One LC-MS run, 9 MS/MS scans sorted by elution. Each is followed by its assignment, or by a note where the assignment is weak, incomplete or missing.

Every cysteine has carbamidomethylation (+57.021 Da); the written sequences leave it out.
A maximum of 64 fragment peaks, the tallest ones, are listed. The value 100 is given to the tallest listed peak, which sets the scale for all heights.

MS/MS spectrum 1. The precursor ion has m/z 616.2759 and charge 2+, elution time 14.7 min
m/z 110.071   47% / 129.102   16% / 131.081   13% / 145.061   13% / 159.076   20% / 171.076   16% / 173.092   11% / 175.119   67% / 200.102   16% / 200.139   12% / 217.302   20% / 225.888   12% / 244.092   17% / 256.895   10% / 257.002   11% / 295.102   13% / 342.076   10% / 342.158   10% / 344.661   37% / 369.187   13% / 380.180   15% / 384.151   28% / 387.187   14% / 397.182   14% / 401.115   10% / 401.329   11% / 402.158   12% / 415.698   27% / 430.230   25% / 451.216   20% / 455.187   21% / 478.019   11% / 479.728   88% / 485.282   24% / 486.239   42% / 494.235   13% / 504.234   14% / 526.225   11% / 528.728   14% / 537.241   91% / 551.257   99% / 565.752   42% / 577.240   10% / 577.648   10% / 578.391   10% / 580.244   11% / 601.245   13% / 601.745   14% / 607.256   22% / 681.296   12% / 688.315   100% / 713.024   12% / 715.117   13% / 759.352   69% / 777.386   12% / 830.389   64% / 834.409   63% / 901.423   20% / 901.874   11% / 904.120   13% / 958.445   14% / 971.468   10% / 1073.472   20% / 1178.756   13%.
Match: TGN[Deamidated]GAAAHGGFDR
Match confidence: almost certain
PTMs: deamidation on N3 | Precursor error: -0.4 ppm | Organism: Phaffia rhodozyma
Assigned peaks:
110.071 imm. H
131.081 a2
159.076 b2
175.119 y1
200.102 GAA internal
244.092 N[Deamidated]GA internal
344.661 y6++
380.180 y7++
384.151 b5-H2O
402.158 b5
415.698 y8++
451.216 y9++
455.187 b6-H2O
479.728 y10++
494.235 y4
526.225 b7-H2O
528.728 y11-NH3++
537.241 y11++
551.257 y5
565.752 y12++
681.296 b8
688.315 y6
759.352 y7
830.389 y8
901.423 y9
958.445 y10
1073.472 y11

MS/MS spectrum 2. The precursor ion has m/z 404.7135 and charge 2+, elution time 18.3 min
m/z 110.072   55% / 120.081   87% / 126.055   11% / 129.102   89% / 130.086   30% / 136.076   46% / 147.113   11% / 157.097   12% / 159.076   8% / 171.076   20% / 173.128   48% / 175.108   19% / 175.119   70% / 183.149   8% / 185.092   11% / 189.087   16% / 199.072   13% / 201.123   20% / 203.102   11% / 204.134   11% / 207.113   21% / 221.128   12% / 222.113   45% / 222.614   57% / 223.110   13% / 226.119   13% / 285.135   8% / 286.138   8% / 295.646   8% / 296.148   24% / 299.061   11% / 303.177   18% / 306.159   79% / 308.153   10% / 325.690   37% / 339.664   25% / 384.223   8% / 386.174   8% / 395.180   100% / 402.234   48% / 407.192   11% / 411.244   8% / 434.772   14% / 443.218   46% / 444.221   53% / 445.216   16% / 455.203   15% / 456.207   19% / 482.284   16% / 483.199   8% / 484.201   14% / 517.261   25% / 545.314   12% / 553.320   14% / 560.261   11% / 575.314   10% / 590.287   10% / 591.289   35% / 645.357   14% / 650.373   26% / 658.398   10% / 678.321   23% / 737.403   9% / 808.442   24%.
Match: YKDPTGK
Match confidence: more likely than not
Assigned peaks:
129.102 y1-H2O
130.086 y1-NH3
136.076 imm. Y
147.113 y1
204.134 y2
384.223 y4-H2O
402.234 y4
407.192 b3
517.261 y5
645.357 y6

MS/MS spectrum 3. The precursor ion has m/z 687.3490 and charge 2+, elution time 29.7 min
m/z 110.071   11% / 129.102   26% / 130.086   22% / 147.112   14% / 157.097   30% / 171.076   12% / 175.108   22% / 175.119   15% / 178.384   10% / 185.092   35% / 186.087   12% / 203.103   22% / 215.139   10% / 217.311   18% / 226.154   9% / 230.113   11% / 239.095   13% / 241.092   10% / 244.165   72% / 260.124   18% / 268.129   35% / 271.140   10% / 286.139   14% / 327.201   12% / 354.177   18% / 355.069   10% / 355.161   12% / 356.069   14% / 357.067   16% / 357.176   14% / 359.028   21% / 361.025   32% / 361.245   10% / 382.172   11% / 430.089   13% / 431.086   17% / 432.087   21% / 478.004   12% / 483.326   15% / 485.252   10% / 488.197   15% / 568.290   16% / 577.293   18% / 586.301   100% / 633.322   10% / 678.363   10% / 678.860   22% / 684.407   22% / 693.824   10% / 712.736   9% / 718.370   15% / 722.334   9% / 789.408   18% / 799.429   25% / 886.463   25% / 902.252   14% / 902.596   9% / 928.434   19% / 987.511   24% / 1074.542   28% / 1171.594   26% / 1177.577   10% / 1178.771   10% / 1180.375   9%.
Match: TTPSTSN[Deamidated]GAQALPK
Match confidence: almost certain
PTMs: deamidation on N7 | Precursor error: +0.0 ppm | Organism: Phaffia rhodozyma
Assigned peaks:
129.102 y1-H2O
130.086 y1-NH3
147.112 y1
175.108 a2
185.092 b2-H2O
203.103 b2
226.154 y2-H2O
244.165 y2
268.129 TPS-H2O internal
271.140 AQA internal
286.139 TPS internal
485.252 y10-H2O++
488.197 PSTSN[Deamidated] internal
577.293 y12-H2O++
586.301 y12++
684.407 y7
799.429 y8
886.463 y9
987.511 y10
1074.542 y11
1171.594 y12

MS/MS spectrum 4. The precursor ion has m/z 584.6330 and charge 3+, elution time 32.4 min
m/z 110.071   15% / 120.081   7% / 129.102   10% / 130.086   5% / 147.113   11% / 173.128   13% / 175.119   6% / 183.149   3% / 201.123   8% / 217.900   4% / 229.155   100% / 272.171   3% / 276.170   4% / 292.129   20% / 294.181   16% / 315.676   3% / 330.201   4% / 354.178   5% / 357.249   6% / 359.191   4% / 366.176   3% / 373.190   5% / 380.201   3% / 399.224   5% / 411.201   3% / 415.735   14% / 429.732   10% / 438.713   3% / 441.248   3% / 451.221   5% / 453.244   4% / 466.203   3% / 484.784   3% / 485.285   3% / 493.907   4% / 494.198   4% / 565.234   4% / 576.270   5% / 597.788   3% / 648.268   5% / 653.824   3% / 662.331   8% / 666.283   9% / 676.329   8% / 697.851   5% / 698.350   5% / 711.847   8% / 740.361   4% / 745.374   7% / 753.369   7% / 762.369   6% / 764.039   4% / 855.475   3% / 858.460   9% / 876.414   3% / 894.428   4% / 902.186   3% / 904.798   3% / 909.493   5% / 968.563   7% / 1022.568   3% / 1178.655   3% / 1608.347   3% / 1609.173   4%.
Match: IDHK[GG]HLPDSGHATPL
Match confidence: more likely than not
Assigned peaks:
110.071 imm. H
201.123 a2
229.155 y2
330.201 y3
366.176 b3
373.190 b5++
380.201 HK[GG] internal
429.732 b6++
438.713 y9-H2O++
494.198 PDSGH internal
565.234 PDSGHA internal
676.329 b11++
711.847 b12++
745.374 b5
753.369 b13-H2O++
762.369 b13++
858.460 b6
876.414 y9-H2O
894.428 y9

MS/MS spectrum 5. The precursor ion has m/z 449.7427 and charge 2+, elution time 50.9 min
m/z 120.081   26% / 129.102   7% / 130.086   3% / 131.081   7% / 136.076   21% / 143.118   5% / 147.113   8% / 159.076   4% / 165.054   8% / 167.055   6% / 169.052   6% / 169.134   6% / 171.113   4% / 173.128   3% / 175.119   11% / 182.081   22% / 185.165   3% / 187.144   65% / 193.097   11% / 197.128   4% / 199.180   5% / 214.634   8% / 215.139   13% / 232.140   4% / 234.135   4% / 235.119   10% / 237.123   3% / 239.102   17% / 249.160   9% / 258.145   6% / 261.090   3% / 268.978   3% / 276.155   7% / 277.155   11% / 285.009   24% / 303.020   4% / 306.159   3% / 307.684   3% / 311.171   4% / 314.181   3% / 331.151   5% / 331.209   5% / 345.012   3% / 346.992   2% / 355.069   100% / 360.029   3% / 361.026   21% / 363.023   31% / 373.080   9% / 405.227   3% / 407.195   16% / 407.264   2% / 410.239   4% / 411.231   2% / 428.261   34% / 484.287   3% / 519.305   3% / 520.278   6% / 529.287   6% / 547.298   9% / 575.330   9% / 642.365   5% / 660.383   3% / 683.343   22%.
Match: TLYIMEK picked at isotope +1
Match confidence: almost certain
PTMs: none | Organism: Phaffia rhodozyma
Assigned peaks:
129.102 y1-H2O
130.086 y1-NH3
136.076 imm. Y
147.113 y1
187.144 a2
197.128 b2-H2O
215.139 b2
258.145 y2-H2O
276.155 y2
407.195 y3
520.278 y4
683.343 y5

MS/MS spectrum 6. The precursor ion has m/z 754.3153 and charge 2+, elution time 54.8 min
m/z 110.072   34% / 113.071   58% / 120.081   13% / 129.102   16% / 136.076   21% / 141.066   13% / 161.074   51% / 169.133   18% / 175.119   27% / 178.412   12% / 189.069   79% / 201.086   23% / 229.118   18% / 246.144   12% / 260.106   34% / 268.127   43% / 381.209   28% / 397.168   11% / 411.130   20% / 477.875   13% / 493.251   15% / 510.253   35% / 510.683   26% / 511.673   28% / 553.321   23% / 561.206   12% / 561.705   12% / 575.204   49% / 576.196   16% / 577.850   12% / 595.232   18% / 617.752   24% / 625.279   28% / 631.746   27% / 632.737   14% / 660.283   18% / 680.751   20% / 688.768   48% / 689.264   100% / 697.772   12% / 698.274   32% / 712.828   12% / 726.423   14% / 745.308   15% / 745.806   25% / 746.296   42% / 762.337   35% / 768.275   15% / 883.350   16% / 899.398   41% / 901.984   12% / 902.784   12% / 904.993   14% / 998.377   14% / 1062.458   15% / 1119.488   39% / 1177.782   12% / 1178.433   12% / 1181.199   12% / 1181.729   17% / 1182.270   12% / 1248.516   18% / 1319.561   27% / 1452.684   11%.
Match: GMAEGYHHDELNL with a sodium ion in place of a proton (+21.982 Da); the site is not settled
Match confidence: highly likely
Organism: Phaffia rhodozyma
Assigned peaks:
110.072 imm. H
136.076 imm. Y
161.074 a2
189.069 b2
201.086 AE internal
229.118 y2-NH3
246.144 y2
260.106 b3
510.253 y4
575.204 b10++
625.279 y5
631.746 b11++
660.283 y11++
688.768 b12++
745.308 parent-H2O++
745.806 parent-NH3++
746.296 b7
762.337 y6
883.350 b8
899.398 y7
998.377 b9
1062.458 y8
1119.488 y9
1248.516 y10
1319.561 y11

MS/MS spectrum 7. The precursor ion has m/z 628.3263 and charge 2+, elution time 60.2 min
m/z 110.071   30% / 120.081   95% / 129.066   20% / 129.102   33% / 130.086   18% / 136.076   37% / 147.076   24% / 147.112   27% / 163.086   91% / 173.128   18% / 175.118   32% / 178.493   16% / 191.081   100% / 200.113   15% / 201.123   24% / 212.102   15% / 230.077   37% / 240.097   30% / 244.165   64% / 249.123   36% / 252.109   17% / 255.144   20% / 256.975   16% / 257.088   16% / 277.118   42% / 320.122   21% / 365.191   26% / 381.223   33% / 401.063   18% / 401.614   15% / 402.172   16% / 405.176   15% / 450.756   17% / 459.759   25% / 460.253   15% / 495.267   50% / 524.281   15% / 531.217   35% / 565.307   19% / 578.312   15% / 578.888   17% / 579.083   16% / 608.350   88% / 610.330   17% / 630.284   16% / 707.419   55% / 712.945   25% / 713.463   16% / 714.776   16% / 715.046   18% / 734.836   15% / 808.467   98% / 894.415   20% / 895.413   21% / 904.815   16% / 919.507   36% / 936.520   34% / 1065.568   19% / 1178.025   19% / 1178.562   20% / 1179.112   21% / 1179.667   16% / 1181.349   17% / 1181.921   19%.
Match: [Carbamyl]-FEQTVINHPK
Match confidence: highly likely
PTMs: carbamylation on the N-terminus | Precursor error: +1.9 ppm | Organism: Phaffia rhodozyma
Assigned peaks:
110.071 imm. H
120.081 imm. F
129.102 y1-H2O
130.086 y1-NH3
147.112 y1
163.086 a1
173.128 TV-CO internal
191.081 b1
201.123 TV internal
244.165 y2
252.109 NH internal
320.122 b2
365.191 INH internal
381.223 y3
459.759 y8-H2O++
460.253 y8-NH3++
495.267 y4
524.281 y9-H2O++
531.217 b4-H2O
608.350 y5
630.284 b5-H2O
707.419 y6
808.467 y7
936.520 y8
1065.568 y9

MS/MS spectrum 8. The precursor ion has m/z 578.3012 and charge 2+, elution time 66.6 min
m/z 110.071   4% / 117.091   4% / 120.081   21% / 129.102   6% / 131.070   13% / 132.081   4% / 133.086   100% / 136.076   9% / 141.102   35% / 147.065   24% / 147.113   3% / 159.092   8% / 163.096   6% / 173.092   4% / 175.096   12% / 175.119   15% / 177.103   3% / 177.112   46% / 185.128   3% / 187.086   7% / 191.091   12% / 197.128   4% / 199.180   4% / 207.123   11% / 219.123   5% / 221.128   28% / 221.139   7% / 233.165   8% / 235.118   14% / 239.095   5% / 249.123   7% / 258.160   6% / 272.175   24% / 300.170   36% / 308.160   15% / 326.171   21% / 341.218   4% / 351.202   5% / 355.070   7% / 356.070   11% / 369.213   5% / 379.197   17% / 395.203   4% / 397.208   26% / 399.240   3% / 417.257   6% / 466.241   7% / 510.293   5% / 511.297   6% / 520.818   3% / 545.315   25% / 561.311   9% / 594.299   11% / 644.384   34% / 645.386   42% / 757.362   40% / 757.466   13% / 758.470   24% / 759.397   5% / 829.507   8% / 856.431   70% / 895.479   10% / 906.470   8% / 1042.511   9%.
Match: IWVYQAGYR
Match confidence: almost certain
PTMs: none | Precursor error: +0.5 ppm | Organism: Phaffia rhodozyma | Specificity: one end was not made by the enzyme
Assigned peaks:
136.076 imm. Y
159.092 imm. W
175.119 y1
272.175 a2
300.170 b2
395.203 y3
399.240 b3
466.241 y4
594.299 y5
757.362 y6
856.431 y7
1042.511 y8

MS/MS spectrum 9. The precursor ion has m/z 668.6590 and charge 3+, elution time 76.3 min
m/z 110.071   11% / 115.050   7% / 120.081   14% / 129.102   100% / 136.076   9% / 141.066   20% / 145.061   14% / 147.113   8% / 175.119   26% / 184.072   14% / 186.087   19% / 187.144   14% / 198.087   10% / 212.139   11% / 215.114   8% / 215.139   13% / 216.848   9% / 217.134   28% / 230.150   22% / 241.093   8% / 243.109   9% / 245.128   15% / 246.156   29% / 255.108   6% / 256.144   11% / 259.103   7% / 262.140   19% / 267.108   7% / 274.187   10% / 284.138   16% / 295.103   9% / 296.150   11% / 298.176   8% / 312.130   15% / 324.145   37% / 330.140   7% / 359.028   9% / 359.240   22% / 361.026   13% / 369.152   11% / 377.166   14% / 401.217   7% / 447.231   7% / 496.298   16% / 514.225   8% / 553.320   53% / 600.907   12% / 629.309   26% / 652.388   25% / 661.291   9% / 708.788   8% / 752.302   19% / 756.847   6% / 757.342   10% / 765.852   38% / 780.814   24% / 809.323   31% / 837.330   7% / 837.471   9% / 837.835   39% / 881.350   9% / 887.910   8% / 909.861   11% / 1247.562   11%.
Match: TKPFPWSGNQSLFHN[Deamidated]DK
Match confidence: almost certain
PTMs: deamidation on N15 | Precursor error: +0.7 ppm | Organism: Phaffia rhodozyma
Assigned peaks:
110.071 imm. H
120.081 imm. F
129.102 y1-H2O
147.113 y1
212.139 b2-H2O
230.150 b2
241.093 SGN-H2O internal
259.103 SGN internal
262.140 y2
312.130 NQS-H2O internal
330.140 NQS internal
377.166 y3
514.225 y4
661.291 y5
756.847 y13-H2O++
757.342 y13-H2O++ isotope
765.852 y13++
887.910 y15++
1247.562 y11

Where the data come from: This one is from Phaffia rhodozyma. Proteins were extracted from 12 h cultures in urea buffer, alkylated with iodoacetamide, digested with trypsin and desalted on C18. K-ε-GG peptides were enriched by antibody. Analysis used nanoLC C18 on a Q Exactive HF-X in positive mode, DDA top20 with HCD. Sample details: strain: CBS 6938; material: cells; time: 12 h culture; extract: K-ε-GG ubiquitin remnant peptide enrichment. Enzyme: trypsin. Mass spectrometer Q Exactive HF-X, fragmentation HCD.